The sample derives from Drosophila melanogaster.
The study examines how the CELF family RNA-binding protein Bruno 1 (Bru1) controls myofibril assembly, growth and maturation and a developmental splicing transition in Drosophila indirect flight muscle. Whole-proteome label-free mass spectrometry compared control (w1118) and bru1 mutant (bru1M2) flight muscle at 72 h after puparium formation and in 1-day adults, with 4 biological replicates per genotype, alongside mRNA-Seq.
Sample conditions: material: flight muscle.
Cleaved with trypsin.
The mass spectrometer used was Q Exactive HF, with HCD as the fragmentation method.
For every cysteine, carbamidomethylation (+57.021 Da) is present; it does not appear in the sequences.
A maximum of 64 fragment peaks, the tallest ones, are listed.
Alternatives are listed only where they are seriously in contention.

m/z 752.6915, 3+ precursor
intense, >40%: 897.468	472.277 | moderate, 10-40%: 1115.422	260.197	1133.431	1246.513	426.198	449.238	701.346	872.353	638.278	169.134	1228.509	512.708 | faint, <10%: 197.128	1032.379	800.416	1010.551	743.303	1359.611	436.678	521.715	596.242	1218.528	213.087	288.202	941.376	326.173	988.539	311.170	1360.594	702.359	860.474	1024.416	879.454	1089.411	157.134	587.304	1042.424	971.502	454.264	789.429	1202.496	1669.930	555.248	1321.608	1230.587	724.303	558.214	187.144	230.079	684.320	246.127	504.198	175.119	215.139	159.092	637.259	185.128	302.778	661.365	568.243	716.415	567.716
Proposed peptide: DGQSAHFECTLIPVNDPDLK
Probability: 99%
Error: -0.1 ppm
Explained intensity: 82%
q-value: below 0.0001
Order taken from the database: D1-H6, P17-D18, L19-K20
Fragment annotation: 169.134 -> internal PV-CO; 187.144 -> internal TL-CO; 197.128 -> internal PV; 213.087 -> internal DP; 215.139 -> internal TL; 230.079 -> internal ND; 260.197 -> y2; 311.170 -> internal PVN; 326.173 -> internal PDL; 426.198 -> internal PVND; 436.678 -> b8++; 449.238 -> y8++; 454.264 -> y4-H2O; 472.277 -> y4; 558.214 -> b10-H2O++; 568.243 -> a6; 587.304 -> y5; 596.242 -> b6; 638.278 -> internal PVNDPD; 684.320 -> y6-NH3; 701.346 -> y6; 743.303 -> b7; 800.416 -> y7; 872.353 -> b8; 879.454 -> y8-H2O; 897.468 -> y8; 1010.551 -> y9; 1032.379 -> b9; 1115.422 -> b10-H2O; 1133.431 -> b10; 1218.528 -> a11; 1228.509 -> b11-H2O; 1246.513 -> b11; 1359.611 -> b12